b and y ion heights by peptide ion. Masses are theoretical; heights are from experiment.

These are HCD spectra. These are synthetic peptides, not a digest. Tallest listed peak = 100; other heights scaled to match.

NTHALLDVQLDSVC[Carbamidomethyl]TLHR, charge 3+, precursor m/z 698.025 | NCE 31
<peaks>
  175.119 / 35 (y1+)
  216.098 / 5 (b2+)
  312.178 / 27 (y2+)
  343.674 / 14 (y5++)
  353.157 / 20 (b3+)
  383.198 / 11 (b7++)
  393.208 / 7 (y6++)
  424.194 / 29 (b4+)
  425.262 / 13 (y3+)
  432.732 / 17 (b8++)
  436.724 / 14 (y7++)
  494.237 / 10 (y8++)
  496.762 / 10 (b9++)
  526.310 / 29 (y4+)
  537.278 / 35 (b5+)
  550.779 / 11 (y9++)
  553.304 / 4 (b10++)
  610.817 / 3 (b11++)
  614.809 / 5 (y10++)
  650.362 / 30 (b6+)
  654.333 / 2 (b12++)
  664.343 / 5 (y11++)
  686.340 / 99 (y5+)
  721.856 / 3 (y12++)
  765.389 / 99 (b7+)
  778.398 / 7 (y13++)
  785.409 / 32 (y6+)
  834.941 / 5 (y14++)
  864.457 / 49 (b8+)
  870.459 / 5 (y15++)
  872.441 / 65 (y7+)
  938.989 / 5 (y16++)
  987.468 / 100 (y8+)
  992.516 / 37 (b9+)
  1100.552 / 49 (y9+)
  1105.600 / 2 (b10+)
  1220.627 / 4 (b11+)
  1228.610 / 11 (y10+)
  1442.706 / 1 (y12+)
</peaks>

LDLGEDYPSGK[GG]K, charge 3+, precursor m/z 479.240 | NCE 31
<peaks>
  147.113 / 12 (y1+)
  229.118 / 27 (b2+)
  315.682 / 46 (y5++)
  342.202 / 5 (b3+)
  389.251 / 11 (y2+)
  397.214 / 5 (y6++)
  399.224 / 3 (b4+)
  446.272 / 14 (y3+)
  528.266 / 4 (b5+)
  533.304 / 39 (y4+)
  547.759 / 2 (y9++)
  604.301 / 3 (y10++)
  630.357 / 100 (y5+)
  643.293 / 17 (b6+)
  793.420 / 9 (y6+)
  806.357 / 3 (b7+)
  908.447 / 10 (y7+)
  1037.490 / 3 (y8+)
  1094.511 / 8 (y9+)
</peaks>

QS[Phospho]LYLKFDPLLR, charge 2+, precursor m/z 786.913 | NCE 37
<peaks>
  175.119 / 11 (y1+)
  288.203 / 1 (y2+)
  444.769 / 3 (y7++)
  498.340 / 100 (y4+)
  501.311 / 1 (y8++)
  582.842 / 2 (y9++)
  613.367 / 8 (y5+)
  760.435 / 26 (y6+)
  888.530 / 24 (y7+)
  1001.614 / 17 (y8+)
  1164.678 / 8 (y9+)
  1277.762 / 1 (y10+)
</peaks>

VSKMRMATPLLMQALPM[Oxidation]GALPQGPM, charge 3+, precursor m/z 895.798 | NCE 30
<peaks>
  150.058 / 3 (y1+)
  247.111 / 100 (y2+)
  304.133 / 42 (y3+)
  432.191 / 4 (y4+)
  529.244 / 88 (y5+)
  558.307 / 8 (b10++)
  602.344 / 2 (b5+)
  614.849 / 17 (b11++)
  642.328 / 7 (y6+)
  680.369 / 9 (b12++)
  744.398 / 15 (b13++)
  779.917 / 25 (b14++)
  804.422 / 5 (b7+)
  836.459 / 12 (b15++)
  905.470 / 11 (b8+)
  958.503 / 2 (b17++)
  987.014 / 4 (b18++)
  1014.475 / 23 (y10+)
  1022.532 / 10 (b19++)
  1079.074 / 12 (b20++)
  1115.606 / 6 (b10+)
  1127.559 / 2 (y11+)
  1220.141 / 3 (b23++)
  1228.690 / 7 (b11+)
  1359.731 / 4 (b12+)
  1487.790 / 3 (b13+)
  1558.827 / 4 (b14+)
  1671.911 / 13 (b15+)
</peaks>